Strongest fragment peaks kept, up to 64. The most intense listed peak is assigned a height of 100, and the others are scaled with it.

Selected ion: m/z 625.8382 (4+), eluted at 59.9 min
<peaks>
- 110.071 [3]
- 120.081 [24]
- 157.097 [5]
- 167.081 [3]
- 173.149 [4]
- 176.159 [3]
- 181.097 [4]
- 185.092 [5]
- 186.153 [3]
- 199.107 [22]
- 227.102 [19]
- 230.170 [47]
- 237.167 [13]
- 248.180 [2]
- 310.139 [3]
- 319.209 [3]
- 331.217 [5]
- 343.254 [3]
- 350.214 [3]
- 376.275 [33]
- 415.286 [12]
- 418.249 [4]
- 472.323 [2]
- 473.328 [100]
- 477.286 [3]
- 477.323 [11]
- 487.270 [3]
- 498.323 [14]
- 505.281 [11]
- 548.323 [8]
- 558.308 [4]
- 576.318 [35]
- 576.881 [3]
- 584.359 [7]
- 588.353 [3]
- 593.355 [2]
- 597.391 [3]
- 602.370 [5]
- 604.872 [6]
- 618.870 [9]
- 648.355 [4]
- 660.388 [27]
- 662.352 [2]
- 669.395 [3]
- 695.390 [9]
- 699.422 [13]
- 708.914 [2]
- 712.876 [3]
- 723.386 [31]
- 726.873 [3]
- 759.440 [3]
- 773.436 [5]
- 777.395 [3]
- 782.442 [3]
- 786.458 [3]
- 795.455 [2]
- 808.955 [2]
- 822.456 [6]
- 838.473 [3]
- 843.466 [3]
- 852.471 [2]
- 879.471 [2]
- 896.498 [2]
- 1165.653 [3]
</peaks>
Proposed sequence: (tmt)-TSSAFVGK(tmt)T(ph)PEASPEPK(tmt)
Confidence: 99%
Modifications: a TMT 6/10/11-plex tag on the N-terminus, a TMT 6/10/11-plex tag on K8, phosphorylation on T9 and a TMT 6/10/11-plex tag on K17; Formula: C100[13C]12H182N22[15N]3O36P; Theoretical neutral mass: 2499.3231 Da; Intensity explained: 81%; Protein match: 26S proteasome non-ATPase regulatory subunit 1 (PSMD1, Q99460); Measured neutral mass: 2499.324 Da; Order taken from the database: T9-A12
Annotation: imm(F) (120.081); int(VG) (157.097); int(SP-H2O) (167.081); int(SP) (185.092); int(PE-CO) (199.107); int(PE) (227.102); tag ion (230.170); y2(2+) (237.167); b1 (331.217); y4(2+) (350.214); y1 (376.275); int(GK(tmt)) (415.286); b2 (418.249); y2 (473.328); a3 (477.286); b3-H2O (487.270); b3 (505.281); a4 (548.323); b4-H2O (558.308); b4 (576.318); y3-H2O (584.359); y3 (602.370); b8(2+) (618.870); b9-H3PO4(2+) (660.388); a5 (695.390); y4 (699.422); b10-H3PO4(2+) (708.914); b5 (723.386); b11-H3PO4(2+) (773.436); y5 (786.458); b12-H3PO4(2+) (808.955); b6 (822.456); b13-H3PO4(2+) (852.471); b7 (879.471)

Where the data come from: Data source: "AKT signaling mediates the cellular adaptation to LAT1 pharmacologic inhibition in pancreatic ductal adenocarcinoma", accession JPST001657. The sample is from Homo sapiens. The protease here was trypsin. Source instrument: Q Exactive.